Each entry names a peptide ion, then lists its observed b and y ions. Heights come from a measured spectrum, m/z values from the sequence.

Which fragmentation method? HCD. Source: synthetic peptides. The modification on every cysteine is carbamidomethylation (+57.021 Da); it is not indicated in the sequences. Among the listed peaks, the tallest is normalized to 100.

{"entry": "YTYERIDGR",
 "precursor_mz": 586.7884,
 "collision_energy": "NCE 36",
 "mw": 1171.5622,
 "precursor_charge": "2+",
 "peak_list": [[232.140,100,"y2"],[941.436,52,"b7"],[308.680,13,"y5^2"],[175.119,12,"y1"],[265.118,12,"b2"],[713.325,8,"b5"],[347.167,5,"y3"],[460.251,5,"y4"],[454.733,2,"y7^2"],[505.257,2,"y8^2"],[998.458,2,"b8"]]}

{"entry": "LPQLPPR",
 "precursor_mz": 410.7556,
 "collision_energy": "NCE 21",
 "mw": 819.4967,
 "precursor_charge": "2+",
 "peak_list": [[354.214,100,"y6^2"],[369.224,21,"y3"],[610.367,19,"y5"],[482.309,12,"y4"],[339.203,7,"b3"],[211.144,7,"b2"],[452.287,7,"b4"],[707.420,5,"y6"],[305.687,3,"y5^2"],[272.172,1,"y2"],[175.119,1,"y1"]]}

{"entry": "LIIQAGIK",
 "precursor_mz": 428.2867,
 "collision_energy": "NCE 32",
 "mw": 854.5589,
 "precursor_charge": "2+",
 "peak_list": [[629.398,100,"y6"],[388.255,34,"y4"],[516.314,19,"y5"],[227.175,19,"b2"],[742.482,18,"y7"],[317.218,14,"y3"],[147.113,9,"y1"],[260.197,4,"y2"],[315.203,2,"y6^2"],[596.377,1,"b6"],[468.318,1,"b4"],[340.259,1,"b3"],[371.745,1,"y7^2"]]}

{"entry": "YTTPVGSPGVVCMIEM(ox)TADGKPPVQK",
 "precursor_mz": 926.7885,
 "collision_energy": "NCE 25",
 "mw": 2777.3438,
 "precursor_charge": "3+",
 "peak_list": [[1207.100,100,"y23^2"],[1037.012,88,"y19^2"],[568.345,77,"y5"],[1109.039,65,"y21^2"],[1080.529,23,"y20^2"],[753.462,22,"y7"],[910.441,18,"y16^2"],[1257.624,16,"y24^2"],[1158.573,15,"y22^2"],[265.118,15,"b2"],[594.308,12,"y11^2"],[868.489,12,"y8"],[939.526,11,"y9"],[562.287,10,"b5"],[1040.573,9,"y10"],[706.341,9,"b7"],[860.907,7,"y15^2"],[658.829,7,"y12^2"],[715.371,6,"y13^2"],[988.486,6,"y18^2"],[147.113,5,"y1"],[275.171,5,"y2"],[860.415,5,"b9"],[470.267,4,"y9^2"],[471.293,4,"y4"],[520.790,4,"y10^2"],[366.166,4,"b3"],[463.219,3,"b4"],[377.235,3,"y7^2"]]}

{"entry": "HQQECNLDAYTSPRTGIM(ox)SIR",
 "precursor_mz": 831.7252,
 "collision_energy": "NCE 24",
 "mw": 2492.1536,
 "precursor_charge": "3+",
 "peak_list": [[1114.525,100,"y19^2"],[266.125,62,"b2"],[734.882,53,"y13^2"],[1050.496,32,"y18^2"],[1178.555,29,"y20^2"],[1025.411,23,"b8"],[792.396,13,"y14^2"],[985.975,13,"y17^2"],[523.226,11,"b4"],[848.938,11,"y15^2"],[394.183,9,"b3"],[905.959,8,"y16^2"],[175.119,6,"y1"],[567.308,4,"y10^2"]]}

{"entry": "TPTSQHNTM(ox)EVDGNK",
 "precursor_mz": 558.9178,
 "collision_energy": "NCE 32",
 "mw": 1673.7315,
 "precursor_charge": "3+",
 "peak_list": [[738.823,100,"y13^2"],[199.108,87,"b2"],[318.177,80,"y3"],[688.299,60,"y12^2"],[433.204,46,"y4"],[787.349,41,"y14^2"],[147.113,36,"y1"],[580.754,35,"y10^2"],[661.315,34,"y6"],[532.273,31,"y5"],[383.678,28,"b7^2"],[434.201,23,"b8^2"],[572.240,20,"b10^2"],[808.351,18,"y7"],[909.398,18,"y8"],[1160.500,17,"y10"],[1023.441,16,"y9"],[679.288,15,"b12^2"],[507.719,11,"b9^2"],[766.348,11,"b7"],[455.203,10,"y8^2"],[261.156,10,"y2"],[644.783,8,"y11^2"],[515.246,8,"b5"]]}

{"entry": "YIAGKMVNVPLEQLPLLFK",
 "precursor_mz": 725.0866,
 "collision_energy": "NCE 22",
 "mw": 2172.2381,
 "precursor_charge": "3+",
 "peak_list": [[599.366,100,"y10^2"],[949.053,72,"y17^2"],[976.528,65,"b9"],[1197.724,51,"y10"],[617.402,24,"y5"],[877.460,23,"b8"],[858.545,18,"y7"],[277.155,16,"b2"],[488.768,11,"b9^2"],[722.387,11,"b13^2"],[1100.671,10,"y9"],[730.486,8,"y6"],[439.234,7,"b8^2"],[537.294,7,"b10^2"],[658.358,6,"b12^2"],[827.455,6,"b15^2"],[147.113,6,"y1"],[648.900,5,"y11^2"],[294.181,4,"y2"],[593.836,4,"b11^2"],[778.929,4,"b14^2"],[763.417,4,"b7"]]}

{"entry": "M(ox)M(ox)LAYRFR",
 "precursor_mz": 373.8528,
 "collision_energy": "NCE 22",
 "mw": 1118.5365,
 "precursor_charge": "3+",
 "peak_list": [[356.698,100,"y5^2"],[413.240,93,"y6^2"],[486.758,37,"y7^2"],[321.180,8,"y4^2"],[295.078,6,"b2"],[175.119,2,"y1"],[408.162,1,"b3"]]}

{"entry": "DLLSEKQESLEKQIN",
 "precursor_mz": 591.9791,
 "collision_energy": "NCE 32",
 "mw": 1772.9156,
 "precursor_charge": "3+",
 "peak_list": [[229.118,100,"b2"],[133.061,49,"y1"],[716.868,42,"y12^2"],[773.410,39,"y13^2"],[764.896,29,"b13^2"],[631.341,28,"y5"],[502.298,19,"y4"],[342.202,16,"b3"],[246.145,13,"y2"],[608.830,12,"y10^2"],[831.457,12,"y7"],[744.425,11,"y6"],[673.352,8,"y11^2"],[814.430,7,"b7"],[943.473,7,"b8"],[374.203,6,"y3"],[960.500,6,"y8"],[1088.558,5,"y9"],[429.234,5,"b4"],[1030.505,4,"b9"],[821.438,4,"b14^2"],[1272.632,2,"b11"],[372.716,2,"y6^2"],[686.372,1,"b6"],[558.277,1,"b5"],[472.240,1,"b8^2"],[700.867,1,"b12^2"],[1143.589,1,"b10"],[1400.727,1,"b12"]]}

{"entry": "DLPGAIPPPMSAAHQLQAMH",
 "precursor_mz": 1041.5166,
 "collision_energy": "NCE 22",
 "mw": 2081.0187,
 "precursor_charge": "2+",
 "peak_list": [[758.363,100,"y14^2"],[1515.719,53,"y14"],[567.314,31,"b6"],[927.461,30,"y18^2"],[454.230,16,"b5"],[984.003,6,"y19^2"],[814.905,5,"y15^2"],[1418.667,4,"y13"],[664.366,3,"b7"],[963.982,2,"b19^2"],[156.077,2,"y1"],[850.424,1,"y16^2"],[287.117,1,"y2"],[358.154,1,"y3"],[898.462,1,"b18^2"],[1321.614,1,"y12"],[1628.804,1,"y15"],[1355.678,1,"b14"],[486.213,1,"y4"],[383.193,1,"b4"]]}

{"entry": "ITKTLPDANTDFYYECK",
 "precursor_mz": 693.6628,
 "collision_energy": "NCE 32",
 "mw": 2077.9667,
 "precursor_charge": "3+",
 "peak_list": [[762.313,100,"y5"],[599.249,98,"y4"],[307.143,90,"y2"],[909.381,71,"y6"],[1024.408,56,"y7"],[436.186,37,"y3"],[557.366,34,"b5"],[215.139,29,"b2"],[1125.456,25,"y8"],[444.282,24,"b4"],[840.483,20,"b8"],[343.234,18,"b3"],[769.445,16,"b7"],[147.113,13,"y1"],[954.525,13,"b9"],[761.811,10,"y12^2"],[1170.600,10,"b11"],[1239.499,7,"y9"],[381.660,5,"y5^2"],[477.766,5,"b9^2"],[932.925,5,"y15^2"],[385.226,5,"b7^2"],[528.290,5,"b10^2"],[455.194,4,"y6^2"],[983.449,4,"y16^2"],[420.745,2,"b8^2"],[585.804,2,"b11^2"],[1522.615,2,"y12"],[300.128,2,"y4^2"],[1425.563,2,"y11"],[1310.536,1,"y10"],[563.232,1,"y8^2"]]}

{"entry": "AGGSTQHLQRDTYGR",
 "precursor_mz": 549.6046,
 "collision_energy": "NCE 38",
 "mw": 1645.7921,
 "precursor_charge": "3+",
 "peak_list": [[573.294,100,"y9^2"],[788.385,62,"y14^2"],[504.765,53,"y8^2"],[496.251,50,"y4"],[637.323,48,"y10^2"],[687.847,47,"y11^2"],[759.874,44,"y13^2"],[129.066,28,"b2"],[448.223,26,"y7^2"],[175.119,25,"y1"],[731.363,24,"y12^2"],[611.278,19,"y5"],[186.087,14,"b3"],[384.193,8,"y6^2"],[395.204,7,"y3"],[232.140,5,"y2"],[767.379,4,"y6"],[273.119,3,"b4"],[752.369,3,"b8"],[880.427,3,"b9"],[1008.522,1,"y8"],[639.284,1,"b7"],[895.438,1,"y7"],[374.167,1,"b5"]]}

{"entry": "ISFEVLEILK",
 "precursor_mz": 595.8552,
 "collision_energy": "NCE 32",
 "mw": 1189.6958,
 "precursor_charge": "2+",
 "peak_list": [[1077.619,100,"y9"],[990.587,96,"y8"],[714.476,78,"y6"],[201.123,61,"b2"],[843.519,59,"y7"],[615.408,40,"y5"],[502.324,19,"y4"],[495.797,16,"y8^2"],[147.113,15,"y1"],[373.281,12,"y3"],[260.197,11,"y2"],[477.234,10,"b4"],[576.303,8,"b5"],[348.192,4,"b3"],[818.429,4,"b7"]]}